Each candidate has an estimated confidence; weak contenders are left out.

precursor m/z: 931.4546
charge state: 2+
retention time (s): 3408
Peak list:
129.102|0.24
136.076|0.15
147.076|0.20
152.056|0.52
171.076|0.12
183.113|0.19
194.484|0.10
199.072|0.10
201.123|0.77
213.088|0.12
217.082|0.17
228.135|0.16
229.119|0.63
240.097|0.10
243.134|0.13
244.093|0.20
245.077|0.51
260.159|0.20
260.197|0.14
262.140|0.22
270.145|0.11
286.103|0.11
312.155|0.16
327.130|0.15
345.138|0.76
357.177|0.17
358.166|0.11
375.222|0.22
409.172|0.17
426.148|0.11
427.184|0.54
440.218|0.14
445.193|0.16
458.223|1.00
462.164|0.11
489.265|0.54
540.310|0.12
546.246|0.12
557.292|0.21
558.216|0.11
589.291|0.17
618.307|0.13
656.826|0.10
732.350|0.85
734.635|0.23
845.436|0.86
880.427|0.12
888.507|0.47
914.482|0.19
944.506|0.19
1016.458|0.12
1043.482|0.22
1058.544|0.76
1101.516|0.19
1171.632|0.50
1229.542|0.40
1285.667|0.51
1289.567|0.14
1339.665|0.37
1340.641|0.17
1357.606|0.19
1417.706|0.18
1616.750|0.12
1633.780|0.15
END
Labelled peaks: 262.140 y2 +DK, 375.222 y3 +I, 489.265 y5 +GG, 618.307 y6 +E, 732.350 y7 +N, 845.436 y8 +I, 944.506 y9 +V, 1058.544 y10 +N, 1171.632 y11 +L, 1285.667 y12 +N, 229.119 b2 +EV, 445.193 b4 +TD, 1016.458 b9, 129.102 y1-H2O, 312.155 b3-H2O, 427.184 b4-H2O, 558.216 b5-H2O, 201.123 a2, 199.072 int(TD-H2O), 217.082 int(TD), 228.135 int(NL), 244.093 int(NE), 357.177 int(INE), 462.164 int(TDMN)
Proposed peptide: EVTDMNLNVINEGGIDK isolated at M+1 (90%)
Intensity explained: 48% | Bond coverage: 12 of 16 | Residues the ladder does not order: E1-V2, T3-D4, D16-K17

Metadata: The sample was sourced from Homo sapiens. Conditions of this sample: strain: HCA2-hTert; material: primary fibroblasts; genotype: wild type; treatment: heavy SILAC labeling (13C6 Arg, 13C6 Lys); time: 4 days of labeling; medium: SILAC MEM with 15% dialyzed FBS; setting: confluent quiescent culture; fraction: 2. The protease here was trypsin. The technique used to fragment the peptides was HCD.